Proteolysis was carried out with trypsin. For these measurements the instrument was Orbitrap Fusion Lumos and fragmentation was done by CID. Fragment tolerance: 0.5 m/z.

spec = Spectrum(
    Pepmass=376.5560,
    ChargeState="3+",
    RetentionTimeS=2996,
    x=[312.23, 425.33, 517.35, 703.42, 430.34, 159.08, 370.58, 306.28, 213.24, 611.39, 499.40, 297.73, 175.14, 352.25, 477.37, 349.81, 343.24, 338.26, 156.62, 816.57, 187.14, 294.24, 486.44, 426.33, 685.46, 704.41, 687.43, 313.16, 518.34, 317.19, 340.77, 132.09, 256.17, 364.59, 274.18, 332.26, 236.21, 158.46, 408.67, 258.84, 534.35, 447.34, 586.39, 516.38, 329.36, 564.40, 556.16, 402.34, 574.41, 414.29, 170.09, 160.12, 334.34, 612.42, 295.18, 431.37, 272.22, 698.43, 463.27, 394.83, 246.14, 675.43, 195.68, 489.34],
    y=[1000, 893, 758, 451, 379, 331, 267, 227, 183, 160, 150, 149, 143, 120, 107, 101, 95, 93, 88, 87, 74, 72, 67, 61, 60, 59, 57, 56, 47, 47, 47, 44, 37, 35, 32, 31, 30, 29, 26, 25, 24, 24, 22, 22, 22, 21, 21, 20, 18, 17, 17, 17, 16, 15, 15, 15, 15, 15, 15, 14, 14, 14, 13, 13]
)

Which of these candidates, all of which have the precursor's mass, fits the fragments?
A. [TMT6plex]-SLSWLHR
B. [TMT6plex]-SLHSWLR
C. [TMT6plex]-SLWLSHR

Selected: A, [TMT6plex]-SLSWLHR.

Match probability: 0.99
Assignments:
175.14,y1
312.23,y2
156.62,y2^2
425.33,y3
213.24,y3^2
611.39,y4
306.28,y4^2
698.43,y5
349.81,y5^2
317.19,b1
430.34,b2
517.35,b3
703.42,b4
352.25,b4^2
816.57,b5
477.37,b6^2
294.24,y2-H2O
340.77,y5-H2O^2
499.40,b3-H2O
685.46,b4-H2O
343.24,b4-H2O^2
370.58,prec-H2O^3
159.08,imm. W
426.33,y3 M+1
431.37,b2 M+1
518.34,b3 M+1
612.42,y4 M+1
704.41,b4 M+1